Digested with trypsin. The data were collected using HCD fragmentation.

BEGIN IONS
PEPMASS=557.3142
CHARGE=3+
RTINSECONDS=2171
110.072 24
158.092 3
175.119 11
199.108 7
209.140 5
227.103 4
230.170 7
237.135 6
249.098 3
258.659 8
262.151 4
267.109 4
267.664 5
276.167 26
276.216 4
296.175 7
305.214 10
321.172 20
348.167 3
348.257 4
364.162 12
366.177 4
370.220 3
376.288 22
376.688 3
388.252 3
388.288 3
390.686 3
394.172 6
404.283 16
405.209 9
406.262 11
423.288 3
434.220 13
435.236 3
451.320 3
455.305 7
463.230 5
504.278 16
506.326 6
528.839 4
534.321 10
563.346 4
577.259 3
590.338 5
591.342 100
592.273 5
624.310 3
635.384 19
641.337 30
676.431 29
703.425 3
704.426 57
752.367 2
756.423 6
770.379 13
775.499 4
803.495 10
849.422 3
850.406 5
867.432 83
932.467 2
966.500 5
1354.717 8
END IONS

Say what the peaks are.
y1 at 175.119; y2 at 276.167; y3 at 405.209; y4 at 504.278; y5 at 641.337; y5++ at 321.172; y6 at 770.379; y7 at 867.432; y7++ at 434.220; y8 at 966.500; b1 at 406.262; b2 at 534.321; b3 at 591.342; b4 at 704.426; b5 at 803.495; y1-NH3 at 158.092; y5-NH3 at 624.310; y6-H2O at 752.367; y6-H2O++ at 376.688; y7-H2O at 849.422; y7-NH3 at 850.406; a2 at 506.326; a3 at 563.346; a4 at 676.431; a5 at 775.499; int(PE-CO) at 199.108; int(HV-CO) at 209.140; int(PE) at 227.103; int(HV) at 237.135; int(EH-H2O) at 249.098; int(EH) at 267.109; int(EHV-H2O) at 348.167; int(PEH) at 364.162; int(EHV) at 366.177; int(VPEH) at 463.230; int(PEHVE) at 592.273; immonium H at 110.072; intact tag at 305.214

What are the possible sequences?
* (+304.21)-TQGLVPEHVETR (almost certain)

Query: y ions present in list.
y1, y2, y3, y4, y5, y6, y7 and y8.

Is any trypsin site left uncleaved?
No missed sites.